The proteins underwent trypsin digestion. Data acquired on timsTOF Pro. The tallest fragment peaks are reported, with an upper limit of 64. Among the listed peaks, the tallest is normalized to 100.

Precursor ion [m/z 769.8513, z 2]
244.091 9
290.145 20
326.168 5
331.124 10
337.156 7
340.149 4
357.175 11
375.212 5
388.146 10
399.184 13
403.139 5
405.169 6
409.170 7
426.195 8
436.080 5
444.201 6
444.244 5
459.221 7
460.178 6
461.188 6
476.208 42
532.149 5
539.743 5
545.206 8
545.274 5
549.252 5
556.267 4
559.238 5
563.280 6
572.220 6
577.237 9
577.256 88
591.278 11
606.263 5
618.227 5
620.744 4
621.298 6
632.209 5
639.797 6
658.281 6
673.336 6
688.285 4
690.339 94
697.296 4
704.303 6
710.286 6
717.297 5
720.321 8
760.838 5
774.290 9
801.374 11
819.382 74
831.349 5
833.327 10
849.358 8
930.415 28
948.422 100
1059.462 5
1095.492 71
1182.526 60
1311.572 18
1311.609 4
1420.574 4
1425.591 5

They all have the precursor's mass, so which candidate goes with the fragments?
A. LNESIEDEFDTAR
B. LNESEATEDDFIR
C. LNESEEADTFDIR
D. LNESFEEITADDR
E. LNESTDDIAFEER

Result: D, LNESFEEITADDR. b and y ions with a match: 8 for A, 6 for B, 6 for C, 16 for D and 6 for E.

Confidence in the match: 99%
Assignments:
ion	m/z
NE internal	244.091
y2	290.145
NES internal	331.124
y6-NH3^2	337.156
b3-NH3	340.149
b3	357.175
y3-NH3	388.146
y3	405.169
b4-H2O	426.195
b4	444.201
y4	476.208
y9-NH3^2	539.743
y5-H2O	559.238
a5	563.280
y5	577.256
b5	591.278
y6	690.339
y12-H2O^2	704.303
b6	720.321
p-H2O^2	760.838
y7-H2O	801.374
y7	819.382
b7-H2O	831.349
b7	849.358
y8-H2O	930.415
y8	948.422
y9	1095.492
y10	1182.526
y11	1311.572
y12	1425.591